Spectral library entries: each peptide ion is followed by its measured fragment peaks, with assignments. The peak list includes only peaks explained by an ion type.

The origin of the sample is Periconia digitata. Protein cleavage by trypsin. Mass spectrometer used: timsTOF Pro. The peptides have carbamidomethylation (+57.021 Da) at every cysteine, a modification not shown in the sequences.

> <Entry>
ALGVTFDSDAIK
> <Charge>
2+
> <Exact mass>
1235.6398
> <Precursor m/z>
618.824
Ion m/z;rel_int;label
1052.520;806;y10
1035.514;12;y10-17
995.503;107;y9
906.413;43;b9
896.431;1000;y8
878.437;12;y8-18
795.384;350;y7
777.381;12;y7-18
648.318;129;y6
630.314;21;y6-18
583.303;19;y11^2
533.294;74;y5
517.754;41;y10-18^2
489.240;20;y9-18^2
446.256;19;y4
260.198;12;y2
242.147;115;b3
Confidence in the match: 0.99

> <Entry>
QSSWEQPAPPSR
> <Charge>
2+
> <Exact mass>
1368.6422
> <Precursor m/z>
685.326
Ion m/z;rel_int;label
1369.639;1000;p
1154.580;35;y10
1067.507;113;y9
993.437;17;b9-18
914.397;75;b8
897.372;88;b8-17
896.379;42;b8-18
881.449;200;y8
826.339;26;b7-17
752.406;189;y7
734.400;18;y7-18
624.339;554;y6
618.240;79;b5
600.231;89;b5-18
472.186;109;b4-17
456.251;277;y4
438.234;45;y4-18
359.200;72;y3
216.093;24;b2
Confidence in the match: 0.99

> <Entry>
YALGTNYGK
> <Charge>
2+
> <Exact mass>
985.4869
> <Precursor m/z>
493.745
Ion m/z;rel_int;label
823.424;520;y8
805.409;63;y8-18
752.387;1000;y7
639.303;640;y6
621.292;48;y6-18
620.304;26;b6
603.283;20;b6-17
582.280;110;y5
564.275;14;y5-18
481.234;69;y4
464.209;25;y4-17
436.181;13;int GTNY
368.191;18;y7-17^2
348.186;19;b3
235.103;23;b2
207.110;38;a2
Confidence in the match: 0.99

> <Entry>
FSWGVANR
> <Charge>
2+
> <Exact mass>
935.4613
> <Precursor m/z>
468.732
Ion m/z;rel_int;label
789.396;642;y7
771.385;83;y7-18
702.363;985;y6
685.340;250;y6-17
516.284;1000;y5
499.258;42;y5-17
478.204;22;b4
459.263;103;y4
442.233;12;y4-17
403.172;26;b3-18
360.195;100;y3
289.157;18;y2
272.133;11;y2-17
Confidence in the match: 0.99